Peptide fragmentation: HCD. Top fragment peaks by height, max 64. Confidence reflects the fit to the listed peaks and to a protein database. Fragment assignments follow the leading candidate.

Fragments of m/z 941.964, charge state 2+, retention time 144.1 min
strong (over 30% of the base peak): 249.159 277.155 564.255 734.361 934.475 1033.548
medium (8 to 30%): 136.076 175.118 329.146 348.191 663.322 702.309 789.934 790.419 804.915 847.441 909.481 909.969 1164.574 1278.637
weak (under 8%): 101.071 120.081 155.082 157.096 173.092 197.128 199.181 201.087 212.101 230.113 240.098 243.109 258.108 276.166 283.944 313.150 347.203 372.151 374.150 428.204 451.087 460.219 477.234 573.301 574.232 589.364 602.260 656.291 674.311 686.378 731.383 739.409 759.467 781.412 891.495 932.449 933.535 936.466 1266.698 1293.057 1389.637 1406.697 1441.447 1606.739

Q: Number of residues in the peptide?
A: The peptide has 17 residues.

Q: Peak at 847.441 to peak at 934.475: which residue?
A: Peak-to-peak difference 87.034; matches serine (S), residue mass 87.032.

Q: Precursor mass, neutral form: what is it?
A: First m/z − 1.00728, then × 2: 1881.913 Da.

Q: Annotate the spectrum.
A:
101.071  Q immonium
136.076  Y immonium
155.082  AT-H2O internal
157.096  VG internal
173.092  AT internal
175.118  y(1)
201.087  AE internal
230.113  EQ-CO internal
240.098  EQ-H2O internal
243.109  QN internal
249.159  a(2)
258.108  EQ internal
276.166  y(2)
277.155  b(2)
329.146  AEQ internal
347.203  y(3)
348.191  b(3)
372.151  EQN internal
374.150  QNM internal
477.234  b(4)
564.255  y(5)
663.322  y(6)
702.309  b(6)-NH3
734.361  y(7)
847.441  y(8)
934.475  y(9)
1033.548  y(10)
1164.574  y(11)
1278.637  y(12)
1406.697  y(13)

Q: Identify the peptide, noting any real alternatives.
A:
1. YIAEQNMVSIAVGC(+57.02)ATR [0.99]

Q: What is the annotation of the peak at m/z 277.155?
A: The peak at m/z 277.155 belongs to b(2), i.e. the first 2 residues (YI), charge 1+.

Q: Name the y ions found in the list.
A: y1, y2, y3, y5, y6, y7, y8, y9, y10, y11, y12 and y13.

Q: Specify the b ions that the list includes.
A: b2, b3 and b4.

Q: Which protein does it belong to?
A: Transketolase (TKT, P29401), residues 363 to 379.